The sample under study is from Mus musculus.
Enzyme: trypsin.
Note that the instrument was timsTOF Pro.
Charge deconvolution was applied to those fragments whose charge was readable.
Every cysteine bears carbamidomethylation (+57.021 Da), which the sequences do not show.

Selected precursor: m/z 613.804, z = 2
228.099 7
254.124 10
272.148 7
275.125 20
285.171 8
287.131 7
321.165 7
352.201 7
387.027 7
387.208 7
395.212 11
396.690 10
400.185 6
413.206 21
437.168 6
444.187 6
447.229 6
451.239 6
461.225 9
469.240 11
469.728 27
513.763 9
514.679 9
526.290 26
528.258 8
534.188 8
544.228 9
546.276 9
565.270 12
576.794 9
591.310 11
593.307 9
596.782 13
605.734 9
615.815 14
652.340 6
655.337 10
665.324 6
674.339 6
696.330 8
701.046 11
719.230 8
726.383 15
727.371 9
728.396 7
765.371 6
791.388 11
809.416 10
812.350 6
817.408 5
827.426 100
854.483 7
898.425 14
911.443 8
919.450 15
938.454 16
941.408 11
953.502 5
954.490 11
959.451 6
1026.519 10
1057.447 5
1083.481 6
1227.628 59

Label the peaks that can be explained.
526.290 [y4] | 655.337 [y5] | 726.383 [y6] | 827.426 [y7] | 1026.519 [y9] | 513.763 [y9 2+] | 400.185 [b4] | 809.416 [y7-H2O] | 938.454 [y8-NH3] | 469.240 [y8-H2O 2+] | 469.728 [y8-NH3 2+]

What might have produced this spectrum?
EAAQTAELEHK
Confidence: 99%

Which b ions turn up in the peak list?
b4.

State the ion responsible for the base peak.
Ion: y7. m/z: 827.426. Corresponds to the last 7 residues (TAELEHK), charge 1+.

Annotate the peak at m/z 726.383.
That's y6 at m/z 726.383, in other words the last 6 residues (AELEHK), charge 1+.

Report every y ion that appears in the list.
y4, y5, y6, y7 and y9.